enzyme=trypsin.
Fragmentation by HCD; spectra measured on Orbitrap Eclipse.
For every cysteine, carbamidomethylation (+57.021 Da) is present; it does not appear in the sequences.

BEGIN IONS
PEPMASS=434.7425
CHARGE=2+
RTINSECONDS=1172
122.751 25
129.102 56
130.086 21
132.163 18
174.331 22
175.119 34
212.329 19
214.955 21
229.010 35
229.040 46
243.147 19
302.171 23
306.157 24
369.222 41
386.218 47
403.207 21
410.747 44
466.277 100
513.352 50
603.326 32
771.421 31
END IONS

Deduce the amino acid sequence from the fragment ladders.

For precursor m/z 434.7425 and charge 2+: neutral mass 867.470 Da.

Series: y; read from: C-terminus; start: water plus a proton (19.018):
y1 175.119: +156.101 = R
y3 369.222: +194.103 = tentatively P + P
y4 466.277: +97.055 = P
y5 603.326: +137.049 = H
y7 771.421: +168.095 = a gap that fits A + P (order open)
Gap from the last y ion to MH+: 97.06 = P

Partial sequence: P<gap 168.095>HP<gap 194.103>R.

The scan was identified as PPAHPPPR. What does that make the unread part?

- PA: calculated 168.090, observed 168.095
- PP: calculated 194.106, observed 194.103
Total: 867.472 Da calculated, 867.470 Da from the precursor.

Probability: 99%
Explained peaks: y1 at 175.119 | y3 at 369.222 | y4 at 466.277 | y5 at 603.326 | y5^2 at 302.171 | y7 at 771.421 | y7^2 at 386.218 | b4 at 403.207 | int. PAH at 306.157